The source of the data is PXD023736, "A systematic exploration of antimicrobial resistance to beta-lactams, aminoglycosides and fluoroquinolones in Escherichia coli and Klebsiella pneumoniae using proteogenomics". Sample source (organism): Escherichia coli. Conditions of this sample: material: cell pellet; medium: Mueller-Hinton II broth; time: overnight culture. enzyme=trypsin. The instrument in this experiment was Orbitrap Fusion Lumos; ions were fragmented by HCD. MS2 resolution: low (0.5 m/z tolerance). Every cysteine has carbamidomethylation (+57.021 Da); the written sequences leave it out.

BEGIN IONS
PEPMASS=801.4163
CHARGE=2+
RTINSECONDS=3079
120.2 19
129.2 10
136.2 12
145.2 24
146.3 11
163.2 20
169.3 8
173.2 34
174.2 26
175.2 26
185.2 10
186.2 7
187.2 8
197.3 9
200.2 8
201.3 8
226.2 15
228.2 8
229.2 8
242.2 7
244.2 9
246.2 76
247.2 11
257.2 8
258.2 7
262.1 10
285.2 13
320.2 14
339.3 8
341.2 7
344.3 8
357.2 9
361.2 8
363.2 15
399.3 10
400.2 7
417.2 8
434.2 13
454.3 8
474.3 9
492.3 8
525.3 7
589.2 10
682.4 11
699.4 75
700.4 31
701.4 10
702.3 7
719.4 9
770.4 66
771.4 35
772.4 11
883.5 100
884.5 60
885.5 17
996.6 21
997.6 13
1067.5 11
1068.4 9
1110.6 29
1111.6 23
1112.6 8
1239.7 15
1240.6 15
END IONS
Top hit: TAW[Trp->Kynurenin]ENIIAPQLDAR, probability 90%
Share of listed intensity explained: 60% | Protein match: Molybdenum cofactor biosynthesis protein B (moaB, P0AF00) | Taxon: Escherichia coli | Precursor neutral mass: 1600.818 Da | Order not shown by the fragments: T1-A2, P9-Q10
Peak identities: 145.2 = a2 | 173.2 = b2 | 175.2 = y1 | 228.2 = y2-H2O | 246.2 = y2 | 361.2 = y3 | 363.2 = b3 | 474.3 = y4 | 492.3 = b4 | 589.2 = b5-NH3 | 682.4 = y6-NH3 | 699.4 = y6 | 700.4 = y6 iso1 | 719.4 = b6 | 770.4 = y7 | 771.4 = y7 iso1 | 883.5 = y8 | 884.5 = y8 iso1 | 996.6 = y9 | 997.6 = y9 iso1 | 1110.6 = y10 or b10-H2O | 1239.7 = y11